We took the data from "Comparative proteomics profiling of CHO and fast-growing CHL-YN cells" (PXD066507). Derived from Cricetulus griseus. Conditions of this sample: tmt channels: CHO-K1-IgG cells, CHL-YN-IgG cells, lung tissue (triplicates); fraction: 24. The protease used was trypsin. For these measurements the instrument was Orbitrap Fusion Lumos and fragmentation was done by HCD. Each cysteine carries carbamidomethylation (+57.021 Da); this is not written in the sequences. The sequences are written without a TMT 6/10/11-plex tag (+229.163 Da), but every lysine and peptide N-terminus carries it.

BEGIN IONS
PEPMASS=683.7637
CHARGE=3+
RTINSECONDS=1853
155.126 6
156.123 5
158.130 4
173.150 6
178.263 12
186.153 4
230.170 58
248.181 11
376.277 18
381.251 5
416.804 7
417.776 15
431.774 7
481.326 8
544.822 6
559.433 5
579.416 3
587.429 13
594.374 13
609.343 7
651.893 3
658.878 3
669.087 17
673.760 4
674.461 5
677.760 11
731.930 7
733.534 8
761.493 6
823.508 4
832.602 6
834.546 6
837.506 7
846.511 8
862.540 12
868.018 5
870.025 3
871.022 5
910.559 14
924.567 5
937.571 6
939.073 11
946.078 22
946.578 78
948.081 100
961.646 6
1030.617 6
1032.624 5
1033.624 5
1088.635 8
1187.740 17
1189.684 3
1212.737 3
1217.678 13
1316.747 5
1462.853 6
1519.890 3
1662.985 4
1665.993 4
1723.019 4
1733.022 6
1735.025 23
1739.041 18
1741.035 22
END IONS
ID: KSSTPEEVKK 0.99
Modified residues: only the fixed ones
Elemental formula: C80[13C]16H165N17[15N]4O26
Monoisotopic mass: 2048.2653 Da
Bonds covered: 8 of 9
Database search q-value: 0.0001
Source protein: Cofilin 1, non-muscle (Cfl1, A0A8C2MXJ7)
Protein's organism: Cricetulus griseus
Explained peaks:
m/z 230.170: whole tag
m/z 376.277: y1
m/z 1187.740: y6
m/z 587.429: b1
m/z 594.374: y6^2+
m/z 1217.678: b7
m/z 862.540: b4
m/z 677.760: precursor-H2O^3+
m/z 1088.635: b6
m/z 481.326: y4^2+
m/z 733.534: y2
m/z 416.804: y3^2+
m/z 837.506: b9^2+
m/z 731.930: y9^2+
m/z 431.774: b4^2+
m/z 609.343: b7^2+
m/z 761.493: b3
m/z 832.602: y3
m/z 1462.853: y9
m/z 834.546: a4
m/z 961.646: y4
m/z 544.822: b6^2+
m/z 1316.747: b8
m/z 559.433: a1
m/z 674.461: b2
m/z 381.251: b3^2+
m/z 658.878: b8^2+
m/z 1189.684: a7